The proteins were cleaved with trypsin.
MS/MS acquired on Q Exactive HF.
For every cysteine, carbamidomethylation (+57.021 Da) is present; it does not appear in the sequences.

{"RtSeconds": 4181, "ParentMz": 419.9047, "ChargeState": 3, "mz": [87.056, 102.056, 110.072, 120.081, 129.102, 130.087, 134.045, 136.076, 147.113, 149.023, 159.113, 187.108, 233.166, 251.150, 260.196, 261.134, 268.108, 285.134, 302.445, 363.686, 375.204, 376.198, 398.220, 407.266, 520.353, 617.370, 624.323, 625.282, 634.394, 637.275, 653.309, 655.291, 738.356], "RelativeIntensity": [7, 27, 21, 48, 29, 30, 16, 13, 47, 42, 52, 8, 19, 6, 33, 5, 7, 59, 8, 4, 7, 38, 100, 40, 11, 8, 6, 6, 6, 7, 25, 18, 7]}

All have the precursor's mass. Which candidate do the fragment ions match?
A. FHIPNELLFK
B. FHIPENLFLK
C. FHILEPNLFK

Selected: B, FHIPENLFLK. The b and y ion matches total 6 for A, 9 for B and 4 for C.

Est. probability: 0.99
Explained peaks:
398.220  b(3)
285.134  b(2)
120.081  imm. F
147.113  y(1)
407.266  y(3)
260.196  y(2)
130.087  y(1)-NH3
129.102  y(1)-H2O
102.056  imm. E
110.072  imm. H
520.353  y(4)
617.370  y(5)-NH3
738.356  b(6)
375.204  int(NLF)
87.056  imm. N
634.394  y(5)
624.323  b(5)
251.150  int(HI)